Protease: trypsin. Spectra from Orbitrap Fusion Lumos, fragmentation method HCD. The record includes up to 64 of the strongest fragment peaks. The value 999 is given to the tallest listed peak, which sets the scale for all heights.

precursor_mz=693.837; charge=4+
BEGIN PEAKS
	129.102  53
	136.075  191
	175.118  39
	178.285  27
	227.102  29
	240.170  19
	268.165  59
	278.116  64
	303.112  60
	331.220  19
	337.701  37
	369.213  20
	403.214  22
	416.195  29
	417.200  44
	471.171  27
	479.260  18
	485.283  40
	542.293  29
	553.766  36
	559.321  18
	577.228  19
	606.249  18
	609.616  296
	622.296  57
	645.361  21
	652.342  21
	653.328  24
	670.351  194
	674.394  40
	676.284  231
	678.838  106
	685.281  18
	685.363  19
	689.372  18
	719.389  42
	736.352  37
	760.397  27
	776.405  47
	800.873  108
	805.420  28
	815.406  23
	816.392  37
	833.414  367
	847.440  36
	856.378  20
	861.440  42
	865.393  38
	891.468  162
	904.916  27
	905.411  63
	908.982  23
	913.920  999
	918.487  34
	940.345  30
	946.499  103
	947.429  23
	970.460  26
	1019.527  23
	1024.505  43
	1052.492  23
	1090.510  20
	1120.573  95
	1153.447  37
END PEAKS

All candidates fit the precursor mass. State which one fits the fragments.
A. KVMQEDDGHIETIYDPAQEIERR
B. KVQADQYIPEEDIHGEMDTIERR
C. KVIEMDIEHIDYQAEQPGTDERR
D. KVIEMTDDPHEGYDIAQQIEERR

Answer: B (KVQADQYIPEEDIHGEMDTIERR). Count the b and y ions that match: 2 for A, 17 for B, 2 for C and 2 for D.

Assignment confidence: 99%
Annotation:
136.08	Imm-Y
175.12	y_1
227.10	internal PE
331.22	y_2
337.70	y_5²⁺
471.17	internal PEED
542.29	b_5
553.77	y_9²⁺
609.62	y_15³⁺
622.30	y_10²⁺
652.34	b_6-H2O
653.33	b_6-NH3
670.35	b_6
674.39	y_5
678.84	y_11²⁺
736.35	y_12²⁺
800.87	y_13²⁺
805.42	a_7
815.41	b_7-H2O
816.39	b_7-NH3
833.41	b_7
865.39	y_14²⁺
904.92	y_15-H2O²⁺
905.41	y_15-NH3²⁺
913.92	y_15²⁺
946.50	b_8
970.46	y_16²⁺